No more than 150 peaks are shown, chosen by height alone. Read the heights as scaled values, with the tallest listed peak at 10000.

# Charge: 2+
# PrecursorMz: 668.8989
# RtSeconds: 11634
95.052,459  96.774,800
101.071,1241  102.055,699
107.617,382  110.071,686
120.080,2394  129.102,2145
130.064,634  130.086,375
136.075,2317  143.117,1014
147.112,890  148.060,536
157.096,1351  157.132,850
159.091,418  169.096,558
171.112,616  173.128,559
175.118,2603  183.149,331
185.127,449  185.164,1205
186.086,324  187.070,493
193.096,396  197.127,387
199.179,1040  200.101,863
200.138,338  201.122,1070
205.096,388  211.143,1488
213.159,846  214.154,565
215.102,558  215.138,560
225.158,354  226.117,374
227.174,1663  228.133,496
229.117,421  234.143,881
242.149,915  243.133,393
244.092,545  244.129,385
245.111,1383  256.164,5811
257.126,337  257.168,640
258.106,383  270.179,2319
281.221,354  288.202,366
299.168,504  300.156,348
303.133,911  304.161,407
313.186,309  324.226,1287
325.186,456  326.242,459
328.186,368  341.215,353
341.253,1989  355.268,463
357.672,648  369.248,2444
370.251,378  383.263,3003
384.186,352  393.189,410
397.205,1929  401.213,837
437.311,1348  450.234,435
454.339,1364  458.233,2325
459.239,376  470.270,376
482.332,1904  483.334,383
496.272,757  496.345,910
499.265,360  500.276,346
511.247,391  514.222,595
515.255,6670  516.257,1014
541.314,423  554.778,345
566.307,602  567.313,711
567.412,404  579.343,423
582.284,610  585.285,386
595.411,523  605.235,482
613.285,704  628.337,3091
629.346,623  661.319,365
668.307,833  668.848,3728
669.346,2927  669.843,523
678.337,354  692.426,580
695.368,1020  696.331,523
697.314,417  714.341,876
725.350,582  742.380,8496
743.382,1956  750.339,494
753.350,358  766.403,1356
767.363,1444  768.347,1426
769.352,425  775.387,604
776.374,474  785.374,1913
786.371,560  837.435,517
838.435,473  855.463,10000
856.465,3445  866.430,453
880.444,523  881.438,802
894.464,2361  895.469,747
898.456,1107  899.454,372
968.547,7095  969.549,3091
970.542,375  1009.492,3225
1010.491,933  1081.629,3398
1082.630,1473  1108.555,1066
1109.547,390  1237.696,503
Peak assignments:
ion	m/z
y1 +R	175.118
y2 +E	304.161
y3 +P	401.213
y4 +G	458.233
y5 +G	515.255
y6 +L	628.337
y7 +N	742.380
y8 +L	855.463
y9 +L	968.547
y10 +L	1081.629
y10^2	541.314
b2 +VG	157.096
b3 +V	256.164
b4 +L	369.248
b5 +L	482.332
b6 +L	595.411
y3-NH3	384.186
y7-NH3	725.350
b7-NH3	692.426
a2	129.102
a4	341.253
a5	454.339
internal-LG-CO	143.117
internal-LG	171.112
internal-VL-CO	185.164
internal-LL-CO	199.179
internal-LN-CO	200.138
internal-VL	213.159
internal-LL	227.174
internal-LN	228.133
internal-GVL	270.179
internal-LGGP	325.186
internal-VLL	326.242
internal-LLN	341.215
internal-GVLL	383.263
imm(E)	102.055
b3 M+1	257.168
b4 M+1	370.251
y4 M+1	459.239
b5 M+1	483.334
y5 M+1	516.257
y6 M+1	629.346
y7 M+1	743.382
y8 M+1	856.465
y9 M+1	969.549
y10 M+1	1082.630
Interpretation: VGVLLLNLGGPER
How sure: 0.90
Runners-up: VGIVLLNLGGPER 0.10
The fragments do not clearly separate these candidates.
Mods: none; Formula: C60H105N17O17; Explained intensity: 54%; Bonds covered: 11 of 12; Precursor neutral mass: 1335.783 Da

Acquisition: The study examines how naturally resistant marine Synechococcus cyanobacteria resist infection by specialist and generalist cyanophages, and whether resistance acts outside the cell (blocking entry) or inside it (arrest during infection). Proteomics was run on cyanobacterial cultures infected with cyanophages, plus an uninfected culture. Recorded for this sample: organism: Synechococcus; treatment: cyanophage infection. The proteins were cleaved with trypsin. Instrument: Q Exactive; fragmentation: HCD.